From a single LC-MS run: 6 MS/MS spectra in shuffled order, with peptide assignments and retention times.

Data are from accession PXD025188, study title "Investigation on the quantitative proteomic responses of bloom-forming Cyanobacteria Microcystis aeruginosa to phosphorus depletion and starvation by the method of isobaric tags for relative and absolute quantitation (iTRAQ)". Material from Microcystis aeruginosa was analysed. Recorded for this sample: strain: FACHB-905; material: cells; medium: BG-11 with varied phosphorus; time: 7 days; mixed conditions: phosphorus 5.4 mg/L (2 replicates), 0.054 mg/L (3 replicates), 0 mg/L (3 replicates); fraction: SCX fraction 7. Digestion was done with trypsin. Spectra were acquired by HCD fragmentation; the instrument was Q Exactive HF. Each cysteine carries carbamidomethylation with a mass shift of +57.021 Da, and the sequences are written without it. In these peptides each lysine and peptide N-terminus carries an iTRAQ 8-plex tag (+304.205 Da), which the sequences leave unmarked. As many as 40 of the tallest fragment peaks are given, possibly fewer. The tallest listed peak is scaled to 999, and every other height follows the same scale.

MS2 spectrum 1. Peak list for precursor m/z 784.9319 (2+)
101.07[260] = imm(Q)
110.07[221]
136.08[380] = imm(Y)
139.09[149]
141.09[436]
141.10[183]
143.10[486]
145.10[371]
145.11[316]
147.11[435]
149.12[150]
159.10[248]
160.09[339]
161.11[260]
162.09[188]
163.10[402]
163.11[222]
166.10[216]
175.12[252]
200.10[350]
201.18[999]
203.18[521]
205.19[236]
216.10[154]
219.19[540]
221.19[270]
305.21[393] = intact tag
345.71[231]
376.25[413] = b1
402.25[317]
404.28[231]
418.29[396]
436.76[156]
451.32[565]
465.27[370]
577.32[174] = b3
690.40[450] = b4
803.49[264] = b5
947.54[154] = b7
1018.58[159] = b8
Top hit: ANSLISGAAQAVY (99%)
RT (min): 36.0

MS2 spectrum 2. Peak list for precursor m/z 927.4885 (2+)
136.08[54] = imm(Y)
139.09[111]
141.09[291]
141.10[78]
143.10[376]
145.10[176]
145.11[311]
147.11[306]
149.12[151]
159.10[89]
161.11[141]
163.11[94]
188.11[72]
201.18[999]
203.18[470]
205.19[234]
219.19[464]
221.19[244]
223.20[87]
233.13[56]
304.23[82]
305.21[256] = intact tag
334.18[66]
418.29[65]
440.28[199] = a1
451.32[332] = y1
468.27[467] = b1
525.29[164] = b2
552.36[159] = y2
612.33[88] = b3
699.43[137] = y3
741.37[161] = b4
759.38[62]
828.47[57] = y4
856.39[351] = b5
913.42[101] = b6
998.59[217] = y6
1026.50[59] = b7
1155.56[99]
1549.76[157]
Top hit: YGSEN[Deamidated]GLEFTK (99%)
RT (min): 26.5

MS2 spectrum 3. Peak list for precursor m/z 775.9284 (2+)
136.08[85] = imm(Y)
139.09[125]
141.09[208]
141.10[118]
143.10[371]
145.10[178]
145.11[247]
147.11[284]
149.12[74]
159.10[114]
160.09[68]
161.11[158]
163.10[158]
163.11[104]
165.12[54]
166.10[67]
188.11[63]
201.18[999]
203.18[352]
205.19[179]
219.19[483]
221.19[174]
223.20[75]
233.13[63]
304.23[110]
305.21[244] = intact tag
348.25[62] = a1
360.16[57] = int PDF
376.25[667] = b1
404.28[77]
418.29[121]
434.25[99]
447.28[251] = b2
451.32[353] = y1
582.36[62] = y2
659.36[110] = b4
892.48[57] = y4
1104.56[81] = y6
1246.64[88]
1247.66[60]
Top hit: AAPDFYMK (99%)
RT (min): 25.9

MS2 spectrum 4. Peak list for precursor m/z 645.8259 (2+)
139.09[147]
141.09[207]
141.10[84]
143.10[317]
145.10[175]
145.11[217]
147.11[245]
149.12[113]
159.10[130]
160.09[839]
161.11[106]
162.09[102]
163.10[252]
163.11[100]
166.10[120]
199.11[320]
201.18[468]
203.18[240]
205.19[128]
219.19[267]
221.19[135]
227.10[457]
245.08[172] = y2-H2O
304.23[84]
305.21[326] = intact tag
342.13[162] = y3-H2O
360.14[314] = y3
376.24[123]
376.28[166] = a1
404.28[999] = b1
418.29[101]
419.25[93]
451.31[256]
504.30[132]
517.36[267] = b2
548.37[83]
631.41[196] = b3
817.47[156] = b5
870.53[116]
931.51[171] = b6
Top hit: VINADNPED (98%)
RT (min): 21.0

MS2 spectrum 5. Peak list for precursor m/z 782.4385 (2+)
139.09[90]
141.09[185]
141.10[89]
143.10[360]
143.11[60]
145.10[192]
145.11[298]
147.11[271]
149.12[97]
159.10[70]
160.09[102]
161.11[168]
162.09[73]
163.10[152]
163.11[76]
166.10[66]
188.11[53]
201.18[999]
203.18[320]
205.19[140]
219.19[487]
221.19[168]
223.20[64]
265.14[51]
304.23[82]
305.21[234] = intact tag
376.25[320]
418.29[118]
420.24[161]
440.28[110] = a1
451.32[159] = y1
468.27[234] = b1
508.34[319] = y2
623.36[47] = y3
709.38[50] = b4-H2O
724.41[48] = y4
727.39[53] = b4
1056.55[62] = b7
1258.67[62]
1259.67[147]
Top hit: YTGTLTDGK (99%)
RT (min): 20.9

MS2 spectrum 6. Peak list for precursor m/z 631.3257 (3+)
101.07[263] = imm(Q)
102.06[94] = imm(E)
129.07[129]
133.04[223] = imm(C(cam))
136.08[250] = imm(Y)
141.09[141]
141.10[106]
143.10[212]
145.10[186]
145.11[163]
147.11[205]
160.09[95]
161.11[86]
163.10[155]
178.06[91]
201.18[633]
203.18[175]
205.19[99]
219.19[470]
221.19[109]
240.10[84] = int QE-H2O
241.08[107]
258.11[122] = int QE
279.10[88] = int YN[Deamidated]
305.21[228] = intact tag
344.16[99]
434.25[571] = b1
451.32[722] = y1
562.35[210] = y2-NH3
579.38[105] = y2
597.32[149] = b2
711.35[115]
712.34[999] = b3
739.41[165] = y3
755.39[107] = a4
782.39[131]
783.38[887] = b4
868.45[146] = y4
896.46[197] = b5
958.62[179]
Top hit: EYN[Deamidated]AIQECQK (99%)
RT (min): 20.7